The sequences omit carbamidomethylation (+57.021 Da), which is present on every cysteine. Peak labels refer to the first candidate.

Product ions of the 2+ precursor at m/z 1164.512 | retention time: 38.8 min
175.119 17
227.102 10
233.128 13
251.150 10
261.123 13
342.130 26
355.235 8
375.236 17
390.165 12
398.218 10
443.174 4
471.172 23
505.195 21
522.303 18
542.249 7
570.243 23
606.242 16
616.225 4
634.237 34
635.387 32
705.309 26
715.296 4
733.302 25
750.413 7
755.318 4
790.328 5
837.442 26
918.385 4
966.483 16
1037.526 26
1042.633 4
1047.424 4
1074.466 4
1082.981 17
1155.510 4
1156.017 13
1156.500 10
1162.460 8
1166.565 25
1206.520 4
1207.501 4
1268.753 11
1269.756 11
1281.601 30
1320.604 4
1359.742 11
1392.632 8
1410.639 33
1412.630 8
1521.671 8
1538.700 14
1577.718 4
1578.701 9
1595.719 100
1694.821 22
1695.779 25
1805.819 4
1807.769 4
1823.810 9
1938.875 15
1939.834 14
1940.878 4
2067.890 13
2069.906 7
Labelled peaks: 175.119 [y1]; 375.236 [y3]; 522.303 [y4]; 635.387 [y5]; 750.413 [y6]; 837.442 [y7]; 966.483 [y8]; 1037.526 [y9]; 1166.565 [y10]; 1281.601 [y11]; 1410.639 [y12]; 1538.700 [y13]; 1595.719 [y14]; 1823.810 [y16]; 1938.875 [y17]; 2067.890 [y18]; 1082.981 [y19 2+]; 261.123 [b2]; 390.165 [b3]; 505.195 [b4]; 634.237 [b5]; 733.302 [b6]; 790.328 [b7]; 918.385 [b8]; 1047.424 [b9]; 1162.460 [b10]; 1392.632 [y12-H2O]; 1521.671 [y13-NH3]; 1577.718 [y14-H2O]; 1578.701 [y14-NH3]; 1805.819 [y16-H2O]; 1074.466 [y19-NH3 2+]; 616.225 [b5-H2O]; 715.296 [b6-H2O]; 233.128 [a2]; 606.242 [a5]; 705.309 [a6]; 1155.510 [parent-H2O 2+]; 1156.017 [parent-NH3 2+]; 227.102 [int(PE)]; 342.130 [int(PED)]; 471.172 [int(PEDE)]; 570.243 [int(PEDEV)]
Suggested sequence: YPEDEVGQEDEAESDIFSIR
Estimated probability: 0.99
Other possibilities: n/a
Modifications: none; Molecular formula: C99H146N24O41; Bond coverage: 18 of 19; Source protein: Complement component 1 Q subcomponent-binding protein, mitochondrial (C1QBP, Q07021); Location: 188-207; Species: Homo sapiens; Measured neutral mass: 2327.009 Da

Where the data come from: Sample species: Homo sapiens. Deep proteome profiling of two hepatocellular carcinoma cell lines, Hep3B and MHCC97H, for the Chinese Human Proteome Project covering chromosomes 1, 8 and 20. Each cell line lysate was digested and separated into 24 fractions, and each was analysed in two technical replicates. Conditions of this sample: run type: fraction series; strain: Hep3B; material: cells; health: hepatocellular carcinoma; method: Q Exactive, data-dependent LC-MS/MS; fraction: fraction 17. Fragmented by HCD.